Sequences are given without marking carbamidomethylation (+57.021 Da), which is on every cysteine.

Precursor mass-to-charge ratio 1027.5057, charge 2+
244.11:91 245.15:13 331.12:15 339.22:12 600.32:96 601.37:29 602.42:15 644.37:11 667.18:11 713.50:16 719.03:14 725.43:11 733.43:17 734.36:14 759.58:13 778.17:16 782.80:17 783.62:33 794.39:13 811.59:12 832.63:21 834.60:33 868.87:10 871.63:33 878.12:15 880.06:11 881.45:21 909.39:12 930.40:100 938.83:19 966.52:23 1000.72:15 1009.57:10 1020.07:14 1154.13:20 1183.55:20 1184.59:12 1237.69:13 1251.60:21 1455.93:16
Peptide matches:
* QEGPATQVDSAVGTLPATSPQ (0.90)
PTMs: none | Calculated mass: 2052.9964 Da | Mass error: +0.2 ppm | Share of listed intensity explained: 39% | Protein: Isoform 6 of Treacle protein (TCOF1, Q13428-6) | Protein positions: 1055-1075 | Species: Homo sapiens | Measured neutral mass: 2052.997 Da | Termini: one end was not made by the enzyme | Order taken from the database: Q1-V8, D9-V12, G13-T14, P16-T18, P20-Q21
Identified fragments:
y2: 244.11
y3: 331.12
y6: 600.32
y6+i: 601.37
y7: 713.50
b8-NH3: 794.39
b8: 811.59
y9: 871.63
b9-NH3: 909.39
b12: 1183.55
b12+i: 1184.59

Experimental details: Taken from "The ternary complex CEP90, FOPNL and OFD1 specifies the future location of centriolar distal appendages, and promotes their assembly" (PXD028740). The material is from Homo sapiens. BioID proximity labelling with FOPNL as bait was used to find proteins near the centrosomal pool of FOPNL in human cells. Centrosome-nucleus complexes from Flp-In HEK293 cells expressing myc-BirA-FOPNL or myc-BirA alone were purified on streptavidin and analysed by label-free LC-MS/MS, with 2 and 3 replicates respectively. Recorded for this sample: strain: HEK293 Flp-In T-REx; material: centrosome-nucleus complexes; extract: streptavidin pull-down (BioID). Protease for the digest: trypsin. For these measurements the instrument was Orbitrap Fusion and fragmentation was done by CID. Fragment m/z values are accurate only to about 0.5.